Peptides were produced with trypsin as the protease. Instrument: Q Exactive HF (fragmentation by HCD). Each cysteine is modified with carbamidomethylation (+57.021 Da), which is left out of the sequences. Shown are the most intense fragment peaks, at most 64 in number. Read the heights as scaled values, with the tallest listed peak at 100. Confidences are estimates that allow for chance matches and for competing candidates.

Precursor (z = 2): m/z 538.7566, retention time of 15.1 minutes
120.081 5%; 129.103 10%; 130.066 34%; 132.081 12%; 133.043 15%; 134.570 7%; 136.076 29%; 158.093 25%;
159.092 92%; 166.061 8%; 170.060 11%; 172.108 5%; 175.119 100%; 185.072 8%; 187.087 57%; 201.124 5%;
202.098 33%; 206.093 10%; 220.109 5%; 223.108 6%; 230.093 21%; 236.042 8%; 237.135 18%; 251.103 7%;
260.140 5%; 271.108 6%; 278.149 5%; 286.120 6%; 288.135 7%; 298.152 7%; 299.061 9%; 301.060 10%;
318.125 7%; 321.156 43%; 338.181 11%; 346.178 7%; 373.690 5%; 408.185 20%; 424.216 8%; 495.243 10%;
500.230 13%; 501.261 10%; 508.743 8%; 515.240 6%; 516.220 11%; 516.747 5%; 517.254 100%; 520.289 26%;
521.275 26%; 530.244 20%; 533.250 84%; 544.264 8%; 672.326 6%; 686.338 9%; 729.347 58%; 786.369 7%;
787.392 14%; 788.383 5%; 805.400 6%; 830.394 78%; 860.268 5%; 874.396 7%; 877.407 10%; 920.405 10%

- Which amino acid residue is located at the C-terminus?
  It is arginine (R).

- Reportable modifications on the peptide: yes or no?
  Yes, specifically carbamylation on the N-terminus.

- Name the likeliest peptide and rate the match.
  (+43.01)-WTGRPTCR [highly likely]

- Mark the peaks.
  175.119 -> y1; 533.250 -> y4; 373.690 -> y6(2+); 424.216 -> y7(2+); 230.093 -> b1; 544.264 -> b4; 158.093 -> y1-NH3; 318.125 -> y2-NH3; 515.240 -> y4-H2O; 516.220 -> y4-NH3; 672.326 -> y5-NH3; 729.347 -> y6-NH3; 830.394 -> y7-NH3; 202.098 -> a1; 530.244 -> precursor-NH3(2+); 133.043 -> imm C(cam); 159.092 -> imm W

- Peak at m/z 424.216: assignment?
  That peak, m/z 424.216, is y7(2+): the last 7 residues (TGRPTCR), charge 2+.

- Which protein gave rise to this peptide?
  Complement factor H (CFH, P08603), residues 1037 to 1044.

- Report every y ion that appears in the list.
  y1, y4, y6 and y7.

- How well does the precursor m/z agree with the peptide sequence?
  By calculation the m/z is 538.7563, which means an error of +0.5 ppm.